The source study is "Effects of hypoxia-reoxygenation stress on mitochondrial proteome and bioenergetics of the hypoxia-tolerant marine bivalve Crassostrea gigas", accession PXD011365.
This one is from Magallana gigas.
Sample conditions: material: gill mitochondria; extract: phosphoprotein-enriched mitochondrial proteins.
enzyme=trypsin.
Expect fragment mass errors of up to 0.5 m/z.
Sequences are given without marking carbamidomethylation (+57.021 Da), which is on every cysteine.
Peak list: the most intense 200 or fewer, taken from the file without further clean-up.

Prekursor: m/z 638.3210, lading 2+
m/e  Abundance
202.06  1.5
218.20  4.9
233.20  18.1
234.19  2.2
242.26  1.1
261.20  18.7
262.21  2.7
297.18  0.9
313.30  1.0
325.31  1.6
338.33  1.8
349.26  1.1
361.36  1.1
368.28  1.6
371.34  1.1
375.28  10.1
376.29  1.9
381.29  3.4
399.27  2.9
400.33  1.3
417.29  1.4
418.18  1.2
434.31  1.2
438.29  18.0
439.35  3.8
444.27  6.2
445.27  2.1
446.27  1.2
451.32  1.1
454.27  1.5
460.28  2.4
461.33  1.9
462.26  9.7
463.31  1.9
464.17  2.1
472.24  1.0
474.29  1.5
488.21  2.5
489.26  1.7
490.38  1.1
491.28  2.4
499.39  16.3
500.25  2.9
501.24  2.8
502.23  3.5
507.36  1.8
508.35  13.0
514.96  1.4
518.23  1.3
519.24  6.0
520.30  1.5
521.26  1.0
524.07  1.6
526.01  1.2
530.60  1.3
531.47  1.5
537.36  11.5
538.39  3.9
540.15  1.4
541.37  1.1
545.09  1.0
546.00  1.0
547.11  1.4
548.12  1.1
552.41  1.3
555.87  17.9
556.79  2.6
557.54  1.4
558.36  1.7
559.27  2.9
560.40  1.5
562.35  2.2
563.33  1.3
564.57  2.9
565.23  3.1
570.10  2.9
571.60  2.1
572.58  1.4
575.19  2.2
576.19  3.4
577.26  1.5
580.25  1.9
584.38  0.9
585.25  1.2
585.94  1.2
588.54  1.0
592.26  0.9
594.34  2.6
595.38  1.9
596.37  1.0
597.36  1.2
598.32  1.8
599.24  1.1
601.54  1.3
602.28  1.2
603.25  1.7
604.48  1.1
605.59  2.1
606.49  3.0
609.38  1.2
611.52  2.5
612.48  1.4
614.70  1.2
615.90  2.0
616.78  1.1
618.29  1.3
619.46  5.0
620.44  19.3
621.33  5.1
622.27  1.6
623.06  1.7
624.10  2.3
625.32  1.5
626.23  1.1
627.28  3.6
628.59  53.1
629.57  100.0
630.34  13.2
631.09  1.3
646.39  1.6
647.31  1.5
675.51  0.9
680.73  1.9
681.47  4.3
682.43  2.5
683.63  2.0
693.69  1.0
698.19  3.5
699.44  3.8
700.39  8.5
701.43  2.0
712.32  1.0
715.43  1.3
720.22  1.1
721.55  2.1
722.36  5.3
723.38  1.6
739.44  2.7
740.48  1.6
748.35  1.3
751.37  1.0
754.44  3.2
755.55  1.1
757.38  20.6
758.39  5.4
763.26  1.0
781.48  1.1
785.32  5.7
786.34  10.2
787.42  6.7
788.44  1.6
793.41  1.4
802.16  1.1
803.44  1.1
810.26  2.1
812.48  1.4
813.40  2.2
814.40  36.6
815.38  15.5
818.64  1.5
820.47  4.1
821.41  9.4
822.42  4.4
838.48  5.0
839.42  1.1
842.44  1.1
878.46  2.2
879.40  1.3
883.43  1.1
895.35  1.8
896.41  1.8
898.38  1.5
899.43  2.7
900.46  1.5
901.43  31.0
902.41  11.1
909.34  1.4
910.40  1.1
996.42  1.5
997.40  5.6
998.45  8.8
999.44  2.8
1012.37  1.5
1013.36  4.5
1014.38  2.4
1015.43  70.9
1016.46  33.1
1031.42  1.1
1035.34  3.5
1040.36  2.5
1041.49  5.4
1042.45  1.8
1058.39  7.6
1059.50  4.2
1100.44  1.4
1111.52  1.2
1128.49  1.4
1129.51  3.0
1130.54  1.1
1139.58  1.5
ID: FLNSGGYVGYAK
Assignment confidence: 0.99
Modifications: none
Formula: C60H86N14O17
Precursor error: -1.6 ppm
Intensity explained: 61%
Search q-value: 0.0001
Residues whose order the peaks leave open: F1-L2
Ion assignments:
p-H2O++	629.57
y10+	1015.43
y8+	814.40
y10+ isotope	1016.46
y9+	901.43
y7+	757.38
b2+	261.20
a2+	233.20
y4+	438.29
y11-H2O++	555.87
y10-H2O++	499.39
y8+ isotope	815.38
y10++	508.35
y5+	537.36
y9+ isotope	902.41
b3+	375.28
b4+	462.26
b8-NH3+	821.41
y10-NH3+	998.45
y6+	700.39
b4-H2O+	444.27
b5+	519.24
y10-H2O+	997.40
y7+ isotope	758.39
b10-NH3+	1041.49
b7-NH3+	722.36
b8+	838.48
y2+	218.20
b8-NH3+ isotope	822.42
b8-H2O+	820.47
y5+ isotope	538.39
y4+ isotope	439.35
b5-NH3+	502.23
y3+	381.29
b11+	1129.51
b6-NH3+	559.27
y10-NH3+ isotope	999.44
a5+	491.28
b9-NH3+	878.46
y6+ isotope	701.43
b4+ isotope	463.31
b3+ isotope	376.29
b10-NH3+ isotope	1042.45
b7-NH3+ isotope	723.38
b5+ isotope	520.30
b9-NH3+ isotope	879.40
b8+ isotope	839.42
b11+ isotope	1130.54